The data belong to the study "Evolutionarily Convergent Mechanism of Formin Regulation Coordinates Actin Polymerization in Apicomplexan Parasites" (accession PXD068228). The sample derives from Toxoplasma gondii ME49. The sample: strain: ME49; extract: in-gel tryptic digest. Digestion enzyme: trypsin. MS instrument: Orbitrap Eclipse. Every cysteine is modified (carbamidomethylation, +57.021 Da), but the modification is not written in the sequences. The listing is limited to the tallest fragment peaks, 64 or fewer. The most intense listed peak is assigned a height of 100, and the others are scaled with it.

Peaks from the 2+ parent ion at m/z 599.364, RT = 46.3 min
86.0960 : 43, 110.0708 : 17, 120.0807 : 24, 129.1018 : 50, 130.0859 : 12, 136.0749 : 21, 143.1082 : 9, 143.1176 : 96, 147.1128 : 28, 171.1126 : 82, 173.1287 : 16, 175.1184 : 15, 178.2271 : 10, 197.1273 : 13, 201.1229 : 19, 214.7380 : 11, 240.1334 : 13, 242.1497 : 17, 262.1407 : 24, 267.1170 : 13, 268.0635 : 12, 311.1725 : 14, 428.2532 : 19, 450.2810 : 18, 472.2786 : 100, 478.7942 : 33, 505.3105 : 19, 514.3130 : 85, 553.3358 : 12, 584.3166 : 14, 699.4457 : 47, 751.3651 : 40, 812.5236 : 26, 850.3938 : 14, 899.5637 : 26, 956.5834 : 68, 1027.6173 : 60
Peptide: GLAGSLVKPLDK
Est. probability: 99%
Alternative assignments: n/a
Modifications: none; Elemental formula: C54H96N14O16; Theoretical neutral mass: 1196.7129 Da; Matched intensity: 76%; Cleavages seen: 8 of 11; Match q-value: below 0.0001; Protein: Chorein N-terminal domain-containing protein (TGME49_291180, S8F0C5); Residues: 5071-5082; Measured neutral mass: 1196.713 Da; Residues whose order the peaks leave open: G1-L2, V7-K8, P9-L10
Interpreted peaks:
147.11 y1
262.14 y2
472.28 y4
699.45 y6
812.52 y7
899.56 y8
450.28 y8^2
956.58 y9
478.79 y9^2
1027.62 y10
514.31 y10^2
171.11 b2
242.15 b3
129.10 y1-H2O
130.09 y1-NH3
505.31 y10-H2O^2
143.12 a2
173.13 internal SL-CO
201.12 internal SL
86.10 imm. L/I